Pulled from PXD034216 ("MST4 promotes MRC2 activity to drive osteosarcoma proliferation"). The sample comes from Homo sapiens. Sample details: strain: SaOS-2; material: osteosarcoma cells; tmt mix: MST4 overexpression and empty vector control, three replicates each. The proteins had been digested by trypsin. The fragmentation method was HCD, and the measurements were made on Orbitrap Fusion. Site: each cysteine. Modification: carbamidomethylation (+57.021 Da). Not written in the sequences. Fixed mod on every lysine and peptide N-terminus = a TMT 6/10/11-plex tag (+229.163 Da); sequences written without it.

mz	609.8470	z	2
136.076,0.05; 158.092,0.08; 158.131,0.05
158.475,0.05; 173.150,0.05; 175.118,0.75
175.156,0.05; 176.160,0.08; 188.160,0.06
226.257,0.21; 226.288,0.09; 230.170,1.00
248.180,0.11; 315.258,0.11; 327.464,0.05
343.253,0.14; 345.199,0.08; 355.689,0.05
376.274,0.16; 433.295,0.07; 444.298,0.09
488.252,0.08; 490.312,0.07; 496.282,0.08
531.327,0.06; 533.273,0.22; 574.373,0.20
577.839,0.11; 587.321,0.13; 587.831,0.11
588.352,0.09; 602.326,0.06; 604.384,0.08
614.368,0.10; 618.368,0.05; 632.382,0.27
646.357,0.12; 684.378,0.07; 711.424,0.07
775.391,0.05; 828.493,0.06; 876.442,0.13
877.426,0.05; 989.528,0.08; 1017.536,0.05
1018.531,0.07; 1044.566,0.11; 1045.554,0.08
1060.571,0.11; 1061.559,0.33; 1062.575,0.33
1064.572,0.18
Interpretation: LTSTPVTDR, 0.99
PTMs: only the fixed ones
Theoretical neutral mass: 1217.6819 Da
Explained intensity: 46%
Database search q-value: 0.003
Observed mass: 1217.679 Da
Peaks accounted for: {"y1-NH3": 158.092, "y1": 175.118, "whole tag": 230.170, "a1": 315.258, "b1": 343.253, "b2": 444.298, "b3": 531.327, "y5": 587.321, "a4": 604.384, "b4-H2O": 614.368, "b4": 632.382, "b5-H2O": 711.424, "y7": 775.391, "b6": 828.493, "y8": 876.442, "b8": 1044.566}